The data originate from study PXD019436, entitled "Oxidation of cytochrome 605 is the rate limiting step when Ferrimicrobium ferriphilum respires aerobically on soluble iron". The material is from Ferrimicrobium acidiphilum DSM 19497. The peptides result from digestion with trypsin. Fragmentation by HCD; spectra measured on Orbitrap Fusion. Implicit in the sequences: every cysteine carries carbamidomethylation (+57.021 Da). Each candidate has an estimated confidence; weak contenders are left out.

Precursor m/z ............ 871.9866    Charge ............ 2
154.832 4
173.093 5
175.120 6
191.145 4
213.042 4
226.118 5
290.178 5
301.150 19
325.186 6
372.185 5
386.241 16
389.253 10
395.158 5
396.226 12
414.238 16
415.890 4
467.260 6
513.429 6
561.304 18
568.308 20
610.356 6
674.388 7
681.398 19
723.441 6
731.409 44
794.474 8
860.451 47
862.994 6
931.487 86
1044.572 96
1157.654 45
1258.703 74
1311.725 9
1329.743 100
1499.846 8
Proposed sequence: ATAGIATLLAEGIGDTIR
Certainty: 99%
PTMs: none | Calculated monoisotopic mass: 1741.9574 Da | Matched intensity: 92% | Protein match: 4-hydroxy-3-methylbut-2-en-1-yl diphosphate synthase (flavodoxin) (ispG, A0A0D8FYI6) | Location: 222-239 | Measured neutral mass: 1741.959 Da
Identified fragments: 173.09 b2 | 175.12 y1 | 226.12 b3-H2O | 301.15 b4 | 386.24 a5 | 389.25 y3 | 396.23 b5-H2O | 414.24 b5 | 467.26 b6-H2O | 561.30 y5 | 568.31 b7-H2O | 674.39 y6 | 681.40 b8-H2O | 731.41 y7 | 794.47 b9-H2O | 860.45 y8 | 862.99 p-H2O++ | 931.49 y9 | 1044.57 y10 | 1157.65 y11 | 1258.70 y12 | 1311.73 y13-H2O | 1329.74 y13 | 1499.85 y15